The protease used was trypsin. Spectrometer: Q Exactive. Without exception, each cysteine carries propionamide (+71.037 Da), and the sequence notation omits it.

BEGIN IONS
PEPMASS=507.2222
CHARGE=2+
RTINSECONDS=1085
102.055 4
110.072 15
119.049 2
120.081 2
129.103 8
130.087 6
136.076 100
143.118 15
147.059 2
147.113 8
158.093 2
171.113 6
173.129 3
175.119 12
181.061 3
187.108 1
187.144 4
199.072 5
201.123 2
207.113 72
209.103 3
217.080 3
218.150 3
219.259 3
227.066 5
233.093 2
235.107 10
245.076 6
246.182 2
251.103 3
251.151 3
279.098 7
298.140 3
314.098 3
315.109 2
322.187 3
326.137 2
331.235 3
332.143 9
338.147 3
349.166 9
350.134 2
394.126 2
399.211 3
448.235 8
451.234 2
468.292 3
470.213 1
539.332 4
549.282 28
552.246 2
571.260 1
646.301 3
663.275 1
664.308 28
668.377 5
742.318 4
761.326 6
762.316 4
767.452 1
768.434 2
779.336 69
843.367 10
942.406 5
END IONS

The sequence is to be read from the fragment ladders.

The precursor is at m/z 507.2222, its charge is 2+, and its neutral mass is 1012.430 Da.

y ions read from the C-terminal end; the starting point is water plus a proton (19.018):
y1 175.119: +156.101 = R
y2 349.166: +174.047 = C(+71.04)
y3 448.235: +99.069 = V
y4 549.282: +101.047 = T
y5 664.308: +115.026 = D
y6 779.336: +115.028 = D
y7 942.406: +163.070 = Y
From the last y ion up to MH+: 71.03 = A

b ladder, read from the N-terminal end, beginning with a proton (1.007):
b2 235.107: +234.100 = possibly A + Y, or F + S, or H + P (order not shown)
b3 350.134: +115.027 = D

The match is AYDDTVCR (calculated mass 1012.428 Da).

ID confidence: almost certain, 99%
Explained peaks:
136.08	Imm-Y
207.11	a_2
779.34	y_6
664.31	y_5
549.28	y_4
175.12	y_1
235.11	b_2
332.14	y_2-NH3
349.17	y_2
448.24	y_3
279.10	int YD
761.33	y_6-H2O
942.41	y_7
199.07	int DT-H2O
762.32	y_6-NH3
217.08	int DT
251.10	int YD-CO
646.30	y_5-H2O
173.13	int TV-CO
201.12	int TV
158.09	y_1-NH3
394.13	int YDD
350.13	b_3
Apparently also in the isolation window: EDVEAHLAK (2+), giving y_1 147.11, y_2 218.15, b_2 245.08, y_3 331.24, y_4 468.29, y_5 539.33, y_6 668.38